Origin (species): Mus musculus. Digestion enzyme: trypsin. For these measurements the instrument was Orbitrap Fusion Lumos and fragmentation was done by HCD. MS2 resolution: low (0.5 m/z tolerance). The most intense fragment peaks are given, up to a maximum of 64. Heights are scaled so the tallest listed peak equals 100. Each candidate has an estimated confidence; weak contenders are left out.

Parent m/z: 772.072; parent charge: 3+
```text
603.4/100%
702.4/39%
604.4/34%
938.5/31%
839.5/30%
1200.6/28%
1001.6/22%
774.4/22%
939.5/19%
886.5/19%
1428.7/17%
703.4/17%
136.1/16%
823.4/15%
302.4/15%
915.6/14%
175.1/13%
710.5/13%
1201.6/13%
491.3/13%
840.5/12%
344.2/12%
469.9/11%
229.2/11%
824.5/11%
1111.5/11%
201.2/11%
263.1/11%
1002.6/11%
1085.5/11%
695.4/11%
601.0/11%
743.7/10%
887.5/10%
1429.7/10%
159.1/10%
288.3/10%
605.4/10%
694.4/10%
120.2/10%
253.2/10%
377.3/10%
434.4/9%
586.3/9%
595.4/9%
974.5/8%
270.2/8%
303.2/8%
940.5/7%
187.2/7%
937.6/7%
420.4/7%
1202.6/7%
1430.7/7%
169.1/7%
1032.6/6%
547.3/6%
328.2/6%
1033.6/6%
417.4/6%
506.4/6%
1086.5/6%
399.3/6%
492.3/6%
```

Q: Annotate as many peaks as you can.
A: {"Imm-F": 120.2, "y1": 175.1, "b2-NH3": 253.2, "b2": 270.2, "y5++": 302.4, "y3": 377.3, "b3": 399.3, "b7++": 420.4, "b8++": 469.9, "y4": 506.4, "y5-NH3": 586.3, "b5": 595.4, "b10++": 601.0, "y5": 603.4, "y5 M+1": 604.4, "y6": 702.4, "y6 M+1": 703.4, "b6": 710.5, "b7": 839.5, "b7 M+1": 840.5, "y8": 886.5, "y8 M+1": 887.5, "b8": 938.5, "b8 M+1": 939.5, "y9": 1001.6, "y9 M+1": 1002.6, "b9": 1085.5, "b9 M+1": 1086.5, "b10": 1200.6, "b10 M+1": 1201.6, "b12": 1428.7, "b12 M+1": 1429.7}

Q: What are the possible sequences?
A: LREPVDEVFDLDLAVPETTR (confident)